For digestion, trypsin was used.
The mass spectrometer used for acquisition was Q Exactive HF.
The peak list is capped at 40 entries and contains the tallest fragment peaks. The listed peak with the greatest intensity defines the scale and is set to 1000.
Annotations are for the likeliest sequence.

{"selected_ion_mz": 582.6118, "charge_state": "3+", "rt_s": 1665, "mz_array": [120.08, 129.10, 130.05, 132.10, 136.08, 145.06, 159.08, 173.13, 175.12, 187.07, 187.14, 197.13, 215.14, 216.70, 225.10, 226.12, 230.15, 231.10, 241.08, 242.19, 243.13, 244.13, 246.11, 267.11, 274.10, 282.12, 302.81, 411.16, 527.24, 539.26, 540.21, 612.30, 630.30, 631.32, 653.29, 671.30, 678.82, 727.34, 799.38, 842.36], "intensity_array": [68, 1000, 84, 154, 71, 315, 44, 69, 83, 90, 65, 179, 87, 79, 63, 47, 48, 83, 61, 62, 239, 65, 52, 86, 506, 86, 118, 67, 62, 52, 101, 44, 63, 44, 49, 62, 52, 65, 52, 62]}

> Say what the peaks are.
132.10 is y1 +L; 527.24 is y4 +HEE; 671.30 is y6 +GS; 799.38 is y7 +K; 145.06 is b2 +SG; 274.10 is b3 +E; 630.30 is b6 +IKD; 678.82 is b13++; 243.13 is y2-H2O; 653.29 is y6-H2O; 612.30 is b6-H2O; 246.11 is a3; 282.12 is internal GSH; 411.16 is internal GSHE

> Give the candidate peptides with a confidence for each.
- SGEIKDESTKGSHEEL (firm)

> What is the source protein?
Peptidyl-prolyl cis-trans isomerase (Aud_007598, A0A8E0QYI9, Aspergillus udagawae), residues 194 to 209 (not unique: other genes encoding it, 2).